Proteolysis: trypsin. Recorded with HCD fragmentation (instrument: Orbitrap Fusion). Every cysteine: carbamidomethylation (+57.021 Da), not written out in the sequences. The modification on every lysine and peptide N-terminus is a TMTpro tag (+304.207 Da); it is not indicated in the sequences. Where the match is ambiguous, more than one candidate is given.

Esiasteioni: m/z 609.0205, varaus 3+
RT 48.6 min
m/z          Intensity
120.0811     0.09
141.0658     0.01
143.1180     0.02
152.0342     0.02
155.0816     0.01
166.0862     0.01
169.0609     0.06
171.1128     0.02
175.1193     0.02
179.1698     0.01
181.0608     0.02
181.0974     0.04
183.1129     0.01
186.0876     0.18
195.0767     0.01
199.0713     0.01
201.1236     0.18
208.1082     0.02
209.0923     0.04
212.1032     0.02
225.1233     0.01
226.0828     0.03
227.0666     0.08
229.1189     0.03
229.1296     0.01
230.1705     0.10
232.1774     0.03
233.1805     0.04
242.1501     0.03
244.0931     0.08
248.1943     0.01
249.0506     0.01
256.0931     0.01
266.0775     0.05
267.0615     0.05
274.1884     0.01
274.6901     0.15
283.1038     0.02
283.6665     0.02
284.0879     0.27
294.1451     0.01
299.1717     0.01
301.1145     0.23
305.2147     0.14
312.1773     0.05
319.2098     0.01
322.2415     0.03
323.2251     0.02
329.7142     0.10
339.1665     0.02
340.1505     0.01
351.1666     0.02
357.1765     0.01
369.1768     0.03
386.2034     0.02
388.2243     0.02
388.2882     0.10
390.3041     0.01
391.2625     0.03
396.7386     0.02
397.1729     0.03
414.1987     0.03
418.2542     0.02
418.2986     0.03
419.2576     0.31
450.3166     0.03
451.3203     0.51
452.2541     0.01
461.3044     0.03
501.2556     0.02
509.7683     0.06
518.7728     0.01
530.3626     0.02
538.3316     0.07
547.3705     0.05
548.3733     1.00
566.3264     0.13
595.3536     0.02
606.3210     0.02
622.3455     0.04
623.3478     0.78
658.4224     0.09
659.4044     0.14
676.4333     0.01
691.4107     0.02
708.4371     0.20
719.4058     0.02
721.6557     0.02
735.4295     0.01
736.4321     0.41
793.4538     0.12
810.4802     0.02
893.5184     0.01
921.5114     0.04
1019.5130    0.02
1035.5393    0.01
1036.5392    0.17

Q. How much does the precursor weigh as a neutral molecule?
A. 1824.040 Da [(m/z − 1.00728) × 3].

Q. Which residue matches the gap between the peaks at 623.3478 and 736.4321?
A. A gap of 113.0843 fits leucine or isoleucine (L/I), residue mass 113.0841.

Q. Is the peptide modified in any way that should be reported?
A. No, none to report.

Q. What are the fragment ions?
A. y1 +K 451.3203 | y2 +P 548.3733 | y2²⁺ 274.6901 | y3 +Q 676.4333 | b1 +N 419.2576 | b2 +F 566.3264 | b3 +G 623.3478 | b4 +I 736.4321 | b5 +G 793.4538 | b6 +Q 921.5114 | b7 +D 1036.5392 | y2-H2O 530.3626 | y3-H2O 658.4224 | y3-NH3 659.4044 | b3-NH3 606.3210 | b4-NH3 719.4058 | b7-NH3 1019.5130 | a1 391.2625 | a2 538.3316 | a3 595.3536 | a4 708.4371 | a6 893.5184 | internal GI-CO 143.1180 | internal GI 171.1128 | internal GQ 186.0876 | internal DI-CO 201.1236 | internal DI 229.1189 | internal IQ 242.1501 | internal QD 244.0931 | internal IGQ 299.1717 | internal GQD 301.1145 | internal QDI 357.1765 | internal IGQD 414.1987 | immonium F 120.0811 | whole tag 305.2147

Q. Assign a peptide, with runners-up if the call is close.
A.
#1 NFGIGQDIQPK (firm)

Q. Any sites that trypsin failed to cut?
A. None were missed.